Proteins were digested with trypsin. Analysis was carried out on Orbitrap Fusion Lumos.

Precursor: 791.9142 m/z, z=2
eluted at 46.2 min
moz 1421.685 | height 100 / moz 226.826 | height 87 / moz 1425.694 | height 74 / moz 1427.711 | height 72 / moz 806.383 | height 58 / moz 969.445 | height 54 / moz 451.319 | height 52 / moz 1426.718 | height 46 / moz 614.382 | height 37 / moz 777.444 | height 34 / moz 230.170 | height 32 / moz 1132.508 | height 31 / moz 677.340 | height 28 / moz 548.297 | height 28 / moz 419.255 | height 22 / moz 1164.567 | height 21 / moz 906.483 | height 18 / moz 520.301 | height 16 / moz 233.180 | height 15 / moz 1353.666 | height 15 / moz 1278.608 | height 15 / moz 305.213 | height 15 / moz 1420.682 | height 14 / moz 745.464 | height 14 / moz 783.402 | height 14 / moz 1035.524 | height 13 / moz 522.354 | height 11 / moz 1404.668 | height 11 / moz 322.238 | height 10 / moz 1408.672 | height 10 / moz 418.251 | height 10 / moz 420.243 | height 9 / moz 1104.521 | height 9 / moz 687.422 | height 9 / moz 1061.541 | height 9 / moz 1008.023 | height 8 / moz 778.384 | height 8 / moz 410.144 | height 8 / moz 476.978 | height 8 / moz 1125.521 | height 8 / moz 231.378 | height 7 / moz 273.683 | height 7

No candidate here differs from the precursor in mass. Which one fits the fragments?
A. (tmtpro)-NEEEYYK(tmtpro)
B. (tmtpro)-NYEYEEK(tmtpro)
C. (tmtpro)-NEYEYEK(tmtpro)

Candidate A: (tmtpro)-NEEEYYK(tmtpro). Count of matched b and y ions: 12 for A, 4 for B and 6 for C.

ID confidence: almost certain, 99%
Fragment assignments: 305.213 -> tag ion, 419.255 -> b1, 451.319 -> y1, 520.301 -> a2, 548.297 -> b2, 614.382 -> y2, 677.340 -> b3, 777.444 -> y3, 778.384 -> a4, 783.402 -> parent-NH3^2, 806.383 -> b4, 906.483 -> y4, 969.445 -> b5, 1035.524 -> y5, 1132.508 -> b6, 1164.567 -> y6